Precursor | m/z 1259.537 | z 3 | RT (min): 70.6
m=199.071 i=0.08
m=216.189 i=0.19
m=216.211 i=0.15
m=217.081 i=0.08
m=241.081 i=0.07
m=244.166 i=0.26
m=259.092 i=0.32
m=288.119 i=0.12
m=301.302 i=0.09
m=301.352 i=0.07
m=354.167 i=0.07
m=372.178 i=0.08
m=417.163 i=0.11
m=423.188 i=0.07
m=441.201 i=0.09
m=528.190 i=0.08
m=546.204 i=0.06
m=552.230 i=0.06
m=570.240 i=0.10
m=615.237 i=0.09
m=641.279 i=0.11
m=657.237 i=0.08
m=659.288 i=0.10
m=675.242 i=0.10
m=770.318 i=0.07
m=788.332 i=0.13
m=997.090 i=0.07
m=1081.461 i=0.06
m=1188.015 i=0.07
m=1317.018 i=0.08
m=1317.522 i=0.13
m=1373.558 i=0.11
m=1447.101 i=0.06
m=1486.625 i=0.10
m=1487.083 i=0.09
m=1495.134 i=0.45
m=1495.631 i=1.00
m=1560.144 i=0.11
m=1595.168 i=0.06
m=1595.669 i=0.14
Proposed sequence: EEISEAEPGGGSSGDGRPPEESTQEMMEEEEEIPK
Conf.: 0.60
Close rivals: none of these, probability 0.40
Observed mass: 3775.589 Da
Matched peaks: 1495.631 = y28++ 13C, 1495.134 = y28++, 259.092 = b2, 244.166 = y2, 1595.669 = y30++ 13C, 788.332 = b7, 288.119 = internal SEA, 417.163 = internal SEAE, 641.279 = b6-H2O, 659.288 = b6, 570.240 = b5-H2O, 1486.625 = y28-NH3++, 441.201 = b4-H2O, 372.178 = b3, 354.167 = b3-H2O, 241.081 = b2-H2O, 770.318 = b7-H2O, 1188.015 = y20++, 1595.168 = y30++, 1081.461 = y18++

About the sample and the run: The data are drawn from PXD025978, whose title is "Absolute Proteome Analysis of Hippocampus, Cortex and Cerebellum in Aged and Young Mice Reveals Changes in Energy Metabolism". Sample species: Mus musculus. Sample conditions: strain: C57BL/10J; extract: SDS lysate, MED FASP LysC and trypsin digest. The digesting enzyme was trypsin. Run on Q Exactive HF, fragmented with HCD.